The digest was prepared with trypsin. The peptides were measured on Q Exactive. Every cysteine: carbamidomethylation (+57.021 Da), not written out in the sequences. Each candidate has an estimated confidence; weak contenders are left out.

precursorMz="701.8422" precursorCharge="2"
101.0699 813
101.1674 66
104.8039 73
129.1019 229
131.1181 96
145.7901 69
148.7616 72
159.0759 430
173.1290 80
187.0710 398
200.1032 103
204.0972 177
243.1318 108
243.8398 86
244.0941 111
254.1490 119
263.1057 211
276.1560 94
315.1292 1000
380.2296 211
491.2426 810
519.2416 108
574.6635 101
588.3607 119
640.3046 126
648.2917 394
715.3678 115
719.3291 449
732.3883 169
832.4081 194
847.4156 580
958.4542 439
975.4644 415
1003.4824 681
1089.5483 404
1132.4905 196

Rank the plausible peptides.
DAQLQDQLSQEK (99%)

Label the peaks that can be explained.
101.0699 is imm(Q); 129.1019 is y_1-H2O; 159.0759 is a_2; 187.0710 is b_2; 200.1032 is int(AQ); 244.0941 is int(QD); 276.1560 is y_2; 315.1292 is b_3; 491.2426 is y_4; 715.3678 is y_6-NH3; 732.3883 is y_6; 847.4156 is y_7; 958.4542 is y_8-NH3; 975.4644 is y_8

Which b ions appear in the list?
b2 and b3.

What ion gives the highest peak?
Assignment for m/z 315.1292: b_3, i.e. the first 3 residues (DAQ), charge 1+.